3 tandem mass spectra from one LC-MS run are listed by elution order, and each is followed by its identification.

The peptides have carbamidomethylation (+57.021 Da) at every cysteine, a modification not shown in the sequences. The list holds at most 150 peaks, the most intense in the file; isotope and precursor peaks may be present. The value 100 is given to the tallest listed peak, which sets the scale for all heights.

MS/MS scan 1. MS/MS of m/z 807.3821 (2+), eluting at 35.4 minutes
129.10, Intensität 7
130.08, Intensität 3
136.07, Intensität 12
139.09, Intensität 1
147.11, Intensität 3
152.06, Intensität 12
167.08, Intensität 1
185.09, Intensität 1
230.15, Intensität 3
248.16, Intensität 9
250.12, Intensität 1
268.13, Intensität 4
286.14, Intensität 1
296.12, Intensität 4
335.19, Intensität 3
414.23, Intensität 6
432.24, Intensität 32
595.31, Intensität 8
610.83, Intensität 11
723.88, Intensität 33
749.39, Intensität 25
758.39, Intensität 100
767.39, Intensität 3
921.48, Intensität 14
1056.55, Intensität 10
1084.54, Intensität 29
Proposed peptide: S[Phospho]PESRPSVVYPSTK (prob. 99%)
Modified residues: phosphorylation on S1
Elemental formula: C67H109N18O26P
Cleavages seen: 7 of 13
Protein match: Probable helicase with zinc finger domain (HELZ, P42694)
Position in protein: 1317-1330
Measured neutral mass: 1612.750 Da
Ions assigned:
mz,ion
129.10,y1-H2O
130.08,y1-NH3
147.11,y1
167.08,b2-H3PO4
185.09,int PS
230.15,y2-H2O
248.16,y2
268.13,int PST-H2O
286.14,int PST
296.12,b3-H3PO4
335.19,y3
414.23,y4-H2O
432.24,y4
595.31,y5
610.83,y11++
723.88,y13++
758.39,precursor-H3PO4++
921.48,b9-H3PO4
1084.54,b10-H3PO4

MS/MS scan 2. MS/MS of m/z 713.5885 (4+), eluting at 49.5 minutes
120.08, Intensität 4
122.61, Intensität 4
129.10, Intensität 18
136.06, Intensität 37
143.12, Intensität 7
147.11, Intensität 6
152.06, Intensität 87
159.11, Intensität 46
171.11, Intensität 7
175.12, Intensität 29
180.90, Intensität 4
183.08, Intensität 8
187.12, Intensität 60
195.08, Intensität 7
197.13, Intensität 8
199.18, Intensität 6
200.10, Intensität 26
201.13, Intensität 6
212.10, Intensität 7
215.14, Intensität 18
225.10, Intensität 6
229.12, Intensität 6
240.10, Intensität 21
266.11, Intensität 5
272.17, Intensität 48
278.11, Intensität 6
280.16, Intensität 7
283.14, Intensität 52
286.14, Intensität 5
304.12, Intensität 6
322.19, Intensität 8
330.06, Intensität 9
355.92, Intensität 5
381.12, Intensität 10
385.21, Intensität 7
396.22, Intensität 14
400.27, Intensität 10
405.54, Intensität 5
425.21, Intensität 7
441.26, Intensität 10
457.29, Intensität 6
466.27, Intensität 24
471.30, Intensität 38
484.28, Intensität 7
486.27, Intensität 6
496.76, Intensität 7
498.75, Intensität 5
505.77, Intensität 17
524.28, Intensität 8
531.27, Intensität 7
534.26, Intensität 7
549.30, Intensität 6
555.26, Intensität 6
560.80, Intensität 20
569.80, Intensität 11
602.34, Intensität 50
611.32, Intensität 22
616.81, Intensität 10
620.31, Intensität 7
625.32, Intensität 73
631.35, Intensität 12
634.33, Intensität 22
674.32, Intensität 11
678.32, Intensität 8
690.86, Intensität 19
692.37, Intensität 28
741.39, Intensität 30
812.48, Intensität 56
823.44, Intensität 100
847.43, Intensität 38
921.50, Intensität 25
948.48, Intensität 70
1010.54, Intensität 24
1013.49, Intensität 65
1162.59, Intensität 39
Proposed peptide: SVISHSVTSDMQTIEQES[Phospho]PIMAKPR (prob. 99%)
Modified residues: phosphorylation on S18
Elemental formula: C116H196N33O44PS2
Cleavages seen: 9 of 24
Protein match: ADP-ribosylation factor GTPase-activating protein 3 (ARFGAP3, Q9NP61)
Position in protein: 314-338
Measured neutral mass: 2850.325 Da
Ions assigned:
mz,ion
159.11,a2
175.12,y1
272.17,y2
304.12,int TSD
400.27,y3
425.21,int ISHS
441.26,y8-H3PO4++
471.30,y4
505.77,y9-H3PO4++
524.28,b5
569.80,y10-H3PO4++
602.34,y5
611.32,b6
634.33,y11-H3PO4++
674.32,y11-H2O++
678.32,b13-H2O++
690.86,y12-H3PO4++
692.37,b7-H2O
741.39,y13-H3PO4++
812.48,y7
1010.54,y9-H3PO4
1013.49,b10

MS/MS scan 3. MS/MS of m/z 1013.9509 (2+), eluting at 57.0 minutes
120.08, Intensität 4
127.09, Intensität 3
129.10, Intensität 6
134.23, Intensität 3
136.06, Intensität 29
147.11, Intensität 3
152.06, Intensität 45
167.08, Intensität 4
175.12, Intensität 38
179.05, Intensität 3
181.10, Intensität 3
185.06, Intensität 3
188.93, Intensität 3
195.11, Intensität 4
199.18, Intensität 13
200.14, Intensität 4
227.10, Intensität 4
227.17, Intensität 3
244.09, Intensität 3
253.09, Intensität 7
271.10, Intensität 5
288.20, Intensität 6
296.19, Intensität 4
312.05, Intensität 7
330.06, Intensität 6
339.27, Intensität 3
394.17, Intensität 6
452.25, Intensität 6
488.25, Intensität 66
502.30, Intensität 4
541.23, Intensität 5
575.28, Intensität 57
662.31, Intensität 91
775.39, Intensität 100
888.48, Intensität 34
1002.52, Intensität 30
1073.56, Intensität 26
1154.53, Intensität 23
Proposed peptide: LLS[Phospho]SNEDDANILSSPTDR (prob. 90%) / LLSS[Phospho]NEDDANILSSPTDR (prob. 5%)
Modified residues: phosphorylation on S3
Elemental formula: C79H132N23O37P
Cleavages seen: 10 of 17
Protein match: Mediator of RNA polymerase II transcription subunit 24 (MED24, O75448)
Position in protein: 860-877
Measured neutral mass: 2025.887 Da
Ions assigned (first sequence):
mz,ion
175.12,y1
199.18,a2
227.17,b2
244.09,int NE
296.19,b3-H3PO4
394.17,b3
488.25,y4
575.28,y5
662.31,y6
775.39,y7
888.48,y8
1002.52,y9
1073.56,y10
1154.53,b11-H3PO4

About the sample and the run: The sample originates from Homo sapiens. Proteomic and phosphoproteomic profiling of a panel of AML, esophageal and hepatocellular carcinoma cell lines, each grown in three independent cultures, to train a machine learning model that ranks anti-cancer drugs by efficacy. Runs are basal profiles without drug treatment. Recorded for this sample: material: cancer cell line. Enzymatic digestion was performed using trypsin. Analysis was carried out on Q Exactive Plus.